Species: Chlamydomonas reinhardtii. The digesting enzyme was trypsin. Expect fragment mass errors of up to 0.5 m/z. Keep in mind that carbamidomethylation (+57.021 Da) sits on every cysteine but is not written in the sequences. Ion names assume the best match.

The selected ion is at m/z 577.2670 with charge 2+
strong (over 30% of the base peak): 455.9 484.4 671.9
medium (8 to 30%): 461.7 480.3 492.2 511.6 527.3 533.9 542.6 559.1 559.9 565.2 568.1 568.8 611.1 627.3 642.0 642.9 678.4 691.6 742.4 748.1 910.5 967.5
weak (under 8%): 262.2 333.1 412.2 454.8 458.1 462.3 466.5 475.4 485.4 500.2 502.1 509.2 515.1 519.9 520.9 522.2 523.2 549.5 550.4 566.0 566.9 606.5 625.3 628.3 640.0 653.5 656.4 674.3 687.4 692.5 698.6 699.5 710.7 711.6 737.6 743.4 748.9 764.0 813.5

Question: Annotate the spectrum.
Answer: {"262.2": "y(2)+", "412.2": "b(5)+", "455.9": "y(8)++", "462.3": "y(4)-H2O+", "480.3": "y(4)+", "484.4": "y(9)++", "527.3": "b(6)+", "627.3": "y(5)+", "628.3": "y(5)+ isotope", "656.4": "b(7)-H2O+", "674.3": "b(7)+", "742.4": "y(6)+", "743.4": "y(6)+ isotope", "813.5": "y(7)+", "910.5": "y(8)+", "967.5": "y(9)+"}

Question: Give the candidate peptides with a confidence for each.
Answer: DAGPADFFASR
Reliability: 0.99
Also possible: -